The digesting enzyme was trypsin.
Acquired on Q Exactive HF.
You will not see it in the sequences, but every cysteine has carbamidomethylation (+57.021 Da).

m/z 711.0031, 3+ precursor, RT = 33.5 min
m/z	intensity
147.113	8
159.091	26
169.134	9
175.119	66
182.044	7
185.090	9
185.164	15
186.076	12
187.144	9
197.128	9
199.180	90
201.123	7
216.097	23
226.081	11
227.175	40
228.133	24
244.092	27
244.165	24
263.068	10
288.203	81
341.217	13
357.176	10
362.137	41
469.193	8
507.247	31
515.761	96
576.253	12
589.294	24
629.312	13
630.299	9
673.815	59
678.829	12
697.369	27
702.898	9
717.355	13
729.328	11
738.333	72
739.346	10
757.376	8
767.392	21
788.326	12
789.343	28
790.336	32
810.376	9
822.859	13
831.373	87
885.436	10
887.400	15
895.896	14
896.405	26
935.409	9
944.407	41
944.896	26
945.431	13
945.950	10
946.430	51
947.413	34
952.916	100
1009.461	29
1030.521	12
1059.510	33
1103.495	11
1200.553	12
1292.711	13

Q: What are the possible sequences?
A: ILNEWESNDQQQGSGGGRR
How sure: confident
Alternatives: none found

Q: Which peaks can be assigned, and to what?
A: 159.091 (imm W) | 175.119 (y1) | 199.180 (a2) | 216.097 (internal NE-CO) | 226.081 (internal NE-H2O) | 227.175 (b2) | 228.133 (internal LN) | 244.092 (internal NE) | 341.217 (b3) | 357.176 (internal LNE) | 507.247 (y10-NH3^2) | 515.761 (y10^2) | 629.312 (y7-NH3) | 630.299 (y12^2) | 673.815 (y13^2) | 729.328 (y14-H2O^2) | 738.333 (y14^2) | 757.376 (y8-NH3) | 822.859 (y15-NH3^2) | 831.373 (y15^2) | 885.436 (y9-NH3) | 895.896 (y16^2) | 896.405 (y16^2 M+1) | 944.407 (y17-NH3^2) | 952.916 (y17^2) | 1009.461 (y18^2) | 1030.521 (y10)

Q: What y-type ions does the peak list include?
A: y1, y10, y12, y13, y14, y15, y16, y17 and y18.